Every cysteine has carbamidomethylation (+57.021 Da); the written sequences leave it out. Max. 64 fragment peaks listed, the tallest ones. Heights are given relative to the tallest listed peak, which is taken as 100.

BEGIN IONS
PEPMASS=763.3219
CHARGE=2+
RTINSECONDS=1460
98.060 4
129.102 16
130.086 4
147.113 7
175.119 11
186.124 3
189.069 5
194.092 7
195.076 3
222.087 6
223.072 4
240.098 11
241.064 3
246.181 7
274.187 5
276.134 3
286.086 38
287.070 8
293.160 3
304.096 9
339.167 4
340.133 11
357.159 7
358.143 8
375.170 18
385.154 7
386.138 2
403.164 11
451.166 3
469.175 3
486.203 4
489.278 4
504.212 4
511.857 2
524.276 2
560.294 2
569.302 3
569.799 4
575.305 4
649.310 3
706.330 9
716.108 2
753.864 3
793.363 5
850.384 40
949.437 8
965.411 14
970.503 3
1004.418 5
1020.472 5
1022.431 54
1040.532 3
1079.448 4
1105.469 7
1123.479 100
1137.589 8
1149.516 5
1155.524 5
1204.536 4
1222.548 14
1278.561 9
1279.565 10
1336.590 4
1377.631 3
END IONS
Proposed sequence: (ac)-M(ox)NVTGDGSGCNTVR
ID confidence: probable
Mods: acetylation on the N-terminus and oxidation on M1 | Calculated monoisotopic mass: 1524.6297 Da | Explained intensity: 67% | Cleavages seen: 12 of 13 | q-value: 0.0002 | Measured neutral mass: 1524.629 Da
Ions assigned: {"y1": 175.119, "y2": 274.187, "y4": 489.278, "y5": 649.310, "y6": 706.330, "y7": 793.363, "y8": 850.384, "y9": 965.411, "y10": 1022.431, "y11": 1123.479, "y12": 1222.548, "y13": 1336.590, "b2": 304.096, "b3": 403.164, "b4": 504.212, "y10-H2O": 1004.418, "y11-H2O": 1105.469, "y12-H2O": 1204.536, "b2-CH4SO": 240.098, "b2-H2O": 286.086, "b2-NH3": 287.070, "b3-CH4SO": 339.167, "b3-H2O": 385.154, "b3-NH3": 386.138, "b4-H2O": 486.203, "a3": 375.170}

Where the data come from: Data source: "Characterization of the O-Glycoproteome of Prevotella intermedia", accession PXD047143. The biological source of the sample is Prevotella intermedia ATCC 25611 = DSM 20706. Recorded for this sample: strain: ATCC 25611. The digesting enzyme was trypsin. Tandem mass spectra were obtained on Orbitrap Fusion Lumos.